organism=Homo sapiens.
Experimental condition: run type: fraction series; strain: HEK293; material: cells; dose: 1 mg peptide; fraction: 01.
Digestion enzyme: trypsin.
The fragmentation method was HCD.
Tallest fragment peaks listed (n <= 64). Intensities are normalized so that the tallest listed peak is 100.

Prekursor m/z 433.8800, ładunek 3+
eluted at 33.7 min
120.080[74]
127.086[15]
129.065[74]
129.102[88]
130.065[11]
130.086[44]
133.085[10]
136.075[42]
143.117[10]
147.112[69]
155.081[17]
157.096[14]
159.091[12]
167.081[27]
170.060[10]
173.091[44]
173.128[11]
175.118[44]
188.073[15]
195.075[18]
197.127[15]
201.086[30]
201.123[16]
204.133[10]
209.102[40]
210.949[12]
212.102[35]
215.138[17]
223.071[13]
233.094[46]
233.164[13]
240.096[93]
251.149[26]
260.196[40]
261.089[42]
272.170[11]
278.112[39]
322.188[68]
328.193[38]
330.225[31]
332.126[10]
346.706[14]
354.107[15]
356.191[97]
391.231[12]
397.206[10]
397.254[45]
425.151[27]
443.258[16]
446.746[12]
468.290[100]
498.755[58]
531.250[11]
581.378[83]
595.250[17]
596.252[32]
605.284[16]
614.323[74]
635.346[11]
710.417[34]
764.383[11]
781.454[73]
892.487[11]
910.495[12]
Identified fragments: 147.112 -> y1, 260.196 -> y2, 397.254 -> y3, 468.290 -> y4, 581.378 -> y5, 710.417 -> y6, 781.454 -> y7, 391.231 -> y7++, 910.495 -> y8, 129.102 -> y1-H2O, 130.086 -> y1-NH3, 346.706 -> y6-H2O++, 892.487 -> y8-H2O, 446.746 -> y8-H2O++, 240.096 -> b2-H2O, 322.188 -> internal IAH, 332.126 -> internal MEA
Proposed sequence: EQMEAEIAHLK isolated at M+1 (prob. 85%) / EQ(deam)MEAEIAHLK (prob. 5%)
Mods: none
Formula: C55H91N15O19S
Calculated mass: 1297.6336 Da
Share of listed intensity explained: 39%
Protein: Kinectin (KTN1, Q86UP2)
Taxon: Homo sapiens
Measured neutral mass: 1298.618 Da (M+1 peak)